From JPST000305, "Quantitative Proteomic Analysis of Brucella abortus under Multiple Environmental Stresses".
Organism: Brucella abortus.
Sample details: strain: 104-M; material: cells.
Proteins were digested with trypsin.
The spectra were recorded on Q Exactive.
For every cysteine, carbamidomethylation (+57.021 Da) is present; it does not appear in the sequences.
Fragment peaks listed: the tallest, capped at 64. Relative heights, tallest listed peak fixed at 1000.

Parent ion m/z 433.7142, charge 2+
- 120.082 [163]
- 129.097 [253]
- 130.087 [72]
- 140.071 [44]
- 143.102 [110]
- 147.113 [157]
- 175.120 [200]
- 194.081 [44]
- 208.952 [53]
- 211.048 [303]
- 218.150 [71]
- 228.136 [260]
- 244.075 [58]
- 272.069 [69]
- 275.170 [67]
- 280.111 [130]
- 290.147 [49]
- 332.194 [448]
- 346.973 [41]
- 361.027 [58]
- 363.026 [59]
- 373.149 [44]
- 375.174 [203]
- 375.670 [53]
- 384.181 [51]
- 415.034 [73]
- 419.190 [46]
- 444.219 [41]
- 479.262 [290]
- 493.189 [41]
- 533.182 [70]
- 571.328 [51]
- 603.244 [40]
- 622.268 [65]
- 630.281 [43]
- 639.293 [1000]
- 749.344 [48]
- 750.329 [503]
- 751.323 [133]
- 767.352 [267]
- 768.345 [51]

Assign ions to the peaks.
y1+	147.11
y2+	218.15
y3+	275.17
y4+	332.19
y5+	479.26
y6+	639.29
y7+	767.35
y7++	384.18
b2+	228.14
y1-NH3+	130.09
y6-NH3+	622.27
y7-NH3+	750.33
y7-NH3++	375.67
int QCFG	493.19
imm F	120.08

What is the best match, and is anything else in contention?
VQCFGGAK [firm]